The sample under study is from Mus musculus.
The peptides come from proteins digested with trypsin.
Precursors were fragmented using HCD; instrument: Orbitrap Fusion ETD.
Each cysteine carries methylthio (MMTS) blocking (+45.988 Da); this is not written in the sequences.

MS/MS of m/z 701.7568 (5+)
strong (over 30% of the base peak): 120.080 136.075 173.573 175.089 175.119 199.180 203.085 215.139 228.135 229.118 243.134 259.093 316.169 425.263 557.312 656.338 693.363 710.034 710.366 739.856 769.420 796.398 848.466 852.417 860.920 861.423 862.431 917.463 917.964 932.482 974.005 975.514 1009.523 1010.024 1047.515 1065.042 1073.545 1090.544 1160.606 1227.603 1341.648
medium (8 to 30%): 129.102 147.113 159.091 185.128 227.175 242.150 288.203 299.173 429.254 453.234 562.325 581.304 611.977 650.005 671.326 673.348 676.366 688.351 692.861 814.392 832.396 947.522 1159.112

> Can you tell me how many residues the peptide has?
Residues: 31.

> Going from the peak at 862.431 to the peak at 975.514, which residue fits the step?
The separation is 113.083, consistent with leucine or isoleucine (L/I) at residue mass 113.084.

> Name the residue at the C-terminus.
Residue: arginine (R).

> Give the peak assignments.
175.119 is y1 | 288.203 is y2 | 425.263 is y3 | 562.325 is y4 | 676.366 is y5 | 862.431 is y7 | 975.514 is y8 | 1090.544 is y9 | 1227.603 is y10 | 1341.648 is y11 | 671.326 is y11++ | 739.856 is y12++ | 796.398 is y13++ | 860.920 is y14++ | 917.463 is y15++ | 611.977 is y15+++ | 974.005 is y16++ | 1009.523 is y17++ | 673.348 is y17+++ | 1073.545 is y18++ | 203.085 is b2 | 316.169 is b3 | 429.254 is b4 | 557.312 is b5 | 688.351 is b6 | 1065.042 is y18-NH3++ | 814.392 is b8-H2O | 175.089 is a2 | 185.128 is internal AL | 199.180 is internal LI-CO | 215.139 is internal IE-CO | 227.175 is internal LI | 228.135 is internal VQ | 229.118 is internal VE | 242.150 is internal IQ | 243.134 is internal IE | 259.093 is internal EE | 299.173 is internal AVQ | 861.423 is y14++ M+1 | 917.964 is y15++ M+1 | 1010.024 is y17++ M+1

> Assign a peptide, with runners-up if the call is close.
MALIQMGSVEEAVQALIELHNHDLGENHHLR (confident, 99%)

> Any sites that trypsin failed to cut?
Missed sites: 0.

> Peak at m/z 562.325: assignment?
What appears at m/z 562.325 is y4, namely the last 4 residues (HHLR), charge 1+.

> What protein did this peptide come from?
Polypyrimidine tract-binding protein 1 (Ptbp1, P17225), residues 517 to 547.